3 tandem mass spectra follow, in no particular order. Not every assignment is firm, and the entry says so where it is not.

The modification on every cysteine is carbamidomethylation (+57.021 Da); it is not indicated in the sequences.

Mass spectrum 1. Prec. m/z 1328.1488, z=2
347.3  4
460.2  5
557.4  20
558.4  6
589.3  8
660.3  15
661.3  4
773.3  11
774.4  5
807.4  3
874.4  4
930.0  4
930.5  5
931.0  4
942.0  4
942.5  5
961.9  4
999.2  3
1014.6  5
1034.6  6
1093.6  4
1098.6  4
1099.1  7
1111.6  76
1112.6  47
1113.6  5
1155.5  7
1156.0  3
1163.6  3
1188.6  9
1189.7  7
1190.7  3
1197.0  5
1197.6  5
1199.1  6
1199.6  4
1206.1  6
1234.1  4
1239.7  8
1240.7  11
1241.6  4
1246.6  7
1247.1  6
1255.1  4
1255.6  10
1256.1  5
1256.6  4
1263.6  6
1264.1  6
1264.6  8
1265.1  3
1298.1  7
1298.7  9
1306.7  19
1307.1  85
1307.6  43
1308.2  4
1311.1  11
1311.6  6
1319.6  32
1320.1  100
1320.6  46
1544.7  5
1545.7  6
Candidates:
1. (carb)-SEAEEAITSFNGHKPPGSSEPITVK, 75%
Precursor neutral mass: 2654.283 Da
Fragment annotation: y3 = 347.3; y5 = 557.4; y10 = 1014.6; y11 = 1111.6; y12 = 1239.7; b4 = 460.2; b5 = 589.3; b6 = 660.3; b7 = 773.3; b8 = 874.4; b14 = 1544.7; b24²⁺ = 1255.6; y11-H2O = 1093.6; prec-H2O²⁺ = 1319.6; prec-NH3²⁺ = 1320.1; y5+i = 558.4; b6+i = 661.3; b7+i = 774.4; y11+i = 1112.6

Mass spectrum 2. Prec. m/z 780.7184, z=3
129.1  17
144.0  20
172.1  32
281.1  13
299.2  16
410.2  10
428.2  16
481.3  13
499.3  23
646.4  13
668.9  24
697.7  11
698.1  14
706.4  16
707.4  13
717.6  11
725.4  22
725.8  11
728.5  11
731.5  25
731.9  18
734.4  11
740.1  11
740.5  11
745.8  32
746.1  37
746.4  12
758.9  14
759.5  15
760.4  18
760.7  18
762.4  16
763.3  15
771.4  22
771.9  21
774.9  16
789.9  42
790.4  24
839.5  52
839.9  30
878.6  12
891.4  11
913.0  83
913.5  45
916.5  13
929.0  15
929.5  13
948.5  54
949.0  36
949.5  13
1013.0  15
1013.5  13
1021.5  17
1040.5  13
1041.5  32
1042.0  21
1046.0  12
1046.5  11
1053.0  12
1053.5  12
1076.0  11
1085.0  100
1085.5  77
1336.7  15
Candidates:
1. (carb)-QSGEAFVELGSEDDVKM(ox)ALKK, 50%
Precursor neutral mass: 2339.133 Da
Fragment annotation: y6 = 734.4; y12 = 1336.7; y12²⁺ = 668.9; y13²⁺ = 725.4; y14²⁺ = 789.9; y15²⁺ = 839.5; y16²⁺ = 913.0; y17²⁺ = 949.0; y18²⁺ = 1013.0; y19²⁺ = 1041.5; y20²⁺ = 1085.0; b1 = 172.1; b7 = 762.4; b8 = 891.4; y1-H2O = 129.1; y9-NH3 = 1046.5; b3-NH3 = 299.2; b4-NH3 = 428.2; b5-NH3 = 499.3; a1 = 144.0; prec-H2O³⁺ = 774.9

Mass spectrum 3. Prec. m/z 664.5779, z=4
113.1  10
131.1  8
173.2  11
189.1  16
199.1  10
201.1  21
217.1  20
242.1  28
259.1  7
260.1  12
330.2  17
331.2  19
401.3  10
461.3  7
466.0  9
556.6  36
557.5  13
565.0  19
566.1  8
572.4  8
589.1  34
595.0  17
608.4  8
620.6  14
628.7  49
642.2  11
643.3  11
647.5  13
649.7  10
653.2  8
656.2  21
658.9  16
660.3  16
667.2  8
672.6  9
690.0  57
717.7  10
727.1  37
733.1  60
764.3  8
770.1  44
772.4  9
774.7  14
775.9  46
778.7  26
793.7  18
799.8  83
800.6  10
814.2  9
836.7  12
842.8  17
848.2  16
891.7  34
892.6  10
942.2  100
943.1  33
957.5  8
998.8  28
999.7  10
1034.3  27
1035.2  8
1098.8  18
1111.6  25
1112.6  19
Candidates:
1. (carb)-SEAEEAITSFNGHKPPGSSEPITVK, 60%
Precursor neutral mass: 2654.282 Da
Fragment annotation: y11 = 1111.6; y11²⁺ = 556.6; y12²⁺ = 620.6; y14²⁺ = 717.7; y15²⁺ = 774.7; y16²⁺ = 848.2; y17²⁺ = 891.7; y19²⁺ = 998.8; y20²⁺ = 1034.3; y20³⁺ = 690.0; y22³⁺ = 775.9; y23³⁺ = 799.8; y24³⁺ = 842.8; b1 = 131.1; b2 = 260.1; b3 = 331.2; b5 = 589.1; y3-NH3 = 330.2; b2-H2O = 242.1; b6-H2O = 642.2; y18³⁺ or b18³⁺ = 628.7; y21³⁺ or b21³⁺ = 733.1; y18²⁺ or b18²⁺ = 942.2; y21²⁺ or b21²⁺ = 1098.8; y11+i = 1112.6

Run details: In terms of species, the sample is from Homo sapiens. Protein cleavage by trypsin. Precursors were fragmented using HCD; instrument: Orbitrap Fusion Lumos. MS2 resolution: low (0.5 m/z tolerance).